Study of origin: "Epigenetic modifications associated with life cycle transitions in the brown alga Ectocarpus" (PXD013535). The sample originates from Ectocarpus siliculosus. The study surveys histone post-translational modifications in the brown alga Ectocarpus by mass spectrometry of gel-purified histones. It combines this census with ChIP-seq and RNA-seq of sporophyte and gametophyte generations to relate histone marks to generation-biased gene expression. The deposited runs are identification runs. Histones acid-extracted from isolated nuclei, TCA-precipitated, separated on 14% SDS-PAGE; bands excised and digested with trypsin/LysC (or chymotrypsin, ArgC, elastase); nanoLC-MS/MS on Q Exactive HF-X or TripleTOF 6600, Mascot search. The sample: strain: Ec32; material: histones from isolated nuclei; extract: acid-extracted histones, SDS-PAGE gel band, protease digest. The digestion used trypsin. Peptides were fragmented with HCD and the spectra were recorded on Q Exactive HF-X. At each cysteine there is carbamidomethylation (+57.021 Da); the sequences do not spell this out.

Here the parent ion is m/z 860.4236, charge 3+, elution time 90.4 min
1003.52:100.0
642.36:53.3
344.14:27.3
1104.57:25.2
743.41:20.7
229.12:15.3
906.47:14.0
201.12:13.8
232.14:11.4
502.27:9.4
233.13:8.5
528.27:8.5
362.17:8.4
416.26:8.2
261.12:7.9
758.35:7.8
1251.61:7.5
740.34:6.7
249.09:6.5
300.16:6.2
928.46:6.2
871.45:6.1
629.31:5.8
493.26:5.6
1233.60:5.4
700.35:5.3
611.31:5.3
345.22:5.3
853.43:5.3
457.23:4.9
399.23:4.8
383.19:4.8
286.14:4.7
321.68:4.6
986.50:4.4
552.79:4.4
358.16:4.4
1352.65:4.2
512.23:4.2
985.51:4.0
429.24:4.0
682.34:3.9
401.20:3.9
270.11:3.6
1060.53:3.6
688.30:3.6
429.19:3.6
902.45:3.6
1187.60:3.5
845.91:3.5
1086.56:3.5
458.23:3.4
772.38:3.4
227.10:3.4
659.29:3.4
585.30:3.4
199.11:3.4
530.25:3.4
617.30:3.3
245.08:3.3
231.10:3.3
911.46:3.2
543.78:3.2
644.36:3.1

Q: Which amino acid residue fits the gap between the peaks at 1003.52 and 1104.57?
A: It works out to 101.05, which fits threonine (T) (residue mass 101.05).

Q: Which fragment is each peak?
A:
m/z 232.14: y2 +GR
m/z 345.22: y3 +L
m/z 416.26: y4 +A
m/z 642.36: y6 +PE
m/z 321.68: y6^2
m/z 743.41: y7 +T
m/z 906.47: y8 +Y
m/z 1003.52: y9 +P
m/z 502.27: y9^2
m/z 1104.57: y10 +T
m/z 552.79: y10^2
m/z 1251.61: y11 +M(+15.99)
m/z 1352.65: y12 +T
m/z 911.46: y17^2
m/z 229.12: b2 +VE
m/z 344.14: b3 +D
m/z 457.23: b4 +L
m/z 528.27: b5 +A
m/z 629.31: b6 +T
m/z 758.35: b7 +E
m/z 871.45: b8 +L
m/z 928.46: b9 +G
m/z 985.51: y9-H2O
m/z 986.50: y9-NH3
m/z 493.26: y9-H2O^2
m/z 1086.56: y10-H2O
m/z 543.78: y10-H2O^2
m/z 1233.60: y11-H2O
m/z 617.30: y11-H2O^2
m/z 845.91: y16-H2O^2
m/z 902.45: y17-H2O^2
m/z 611.31: b6-H2O
m/z 740.34: b7-H2O
m/z 853.43: b8-H2O
m/z 201.12: a2
m/z 199.11: TP internal
m/z 227.10: PE internal
m/z 233.13: PY-CO internal
m/z 245.08: ED internal
m/z 249.09: TM(+15.99) internal
m/z 261.12: PY internal
m/z 286.14: GLD internal
m/z 300.16: DLA internal
m/z 358.16: EDL internal
m/z 362.17: TPY internal
m/z 399.23: LGLD internal
m/z 401.20: DLAT internal

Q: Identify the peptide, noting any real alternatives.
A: VEDLATELGLDATM(+15.99)TPYTPEALGR
Match confidence: secure
Other contenders: none

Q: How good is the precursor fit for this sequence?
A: Computed m/z 860.4230, giving +0.7 ppm error.